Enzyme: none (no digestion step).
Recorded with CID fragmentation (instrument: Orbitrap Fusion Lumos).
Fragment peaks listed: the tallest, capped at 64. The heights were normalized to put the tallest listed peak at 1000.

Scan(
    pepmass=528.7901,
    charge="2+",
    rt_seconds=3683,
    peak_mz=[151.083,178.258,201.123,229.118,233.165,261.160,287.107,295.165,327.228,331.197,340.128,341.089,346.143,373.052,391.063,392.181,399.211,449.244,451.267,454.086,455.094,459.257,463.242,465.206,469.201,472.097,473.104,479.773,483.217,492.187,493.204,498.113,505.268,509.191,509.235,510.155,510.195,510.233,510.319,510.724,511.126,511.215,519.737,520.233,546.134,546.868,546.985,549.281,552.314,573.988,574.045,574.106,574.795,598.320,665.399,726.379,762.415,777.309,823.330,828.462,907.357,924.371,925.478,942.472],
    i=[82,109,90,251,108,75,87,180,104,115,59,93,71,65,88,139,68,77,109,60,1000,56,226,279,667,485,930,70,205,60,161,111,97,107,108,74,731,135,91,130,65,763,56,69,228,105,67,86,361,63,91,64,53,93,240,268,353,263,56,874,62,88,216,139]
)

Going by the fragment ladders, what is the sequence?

A precursor at m/z 528.7901 with charge 2+ means a neutral mass of 1055.566 Da.

y series, read from the C-terminus, beginning at water plus a proton (19.018):
y2 295.165: +276.147 = tentatively L/I + Y, order unknown
y3 451.267: +156.102 = R
y4 552.314: +101.047 = T
y5 665.399: +113.085 = L/I
y6 828.462: +163.063 = Y
The gap from the last y ion to the whole peptide (MH+) is 228.11, which corresponds to tentatively D + L/I, or E + V, or M + P, order unknown

For the b series, read from the N-terminus and start from a proton (1.007):
b2 229.118: +228.111 = tentatively D + L/I, or E + V, or M + P, order unknown
b3 392.181: +163.063 = Y
b4 505.268: +113.087 = L/I
b6 762.415: +257.147 = tentatively E + K, or R + T, order unknown
b7 925.478: +163.063 = Y
Remaining mass between the last b ion and MH+ - H2O: 113.08 = L/I

From these steps alone: (228.111 Da)YLTRYL. Mass does not tell L from I, so L stands for either.

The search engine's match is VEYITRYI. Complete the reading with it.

VE weighs 228.111, for the gap of 228.111.
Peptide mass: 1055.565 Da (calculated).

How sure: 99%
Interpreted peaks: 828.462 y(6); 552.314 y(4); 762.415 b(6); 229.118 b(2); 665.399 y(5); 463.242 b(7)^2; 925.478 b(7); 295.165 y(2); 392.181 b(3); 451.267 y(3); 505.268 b(4); 201.123 a(2)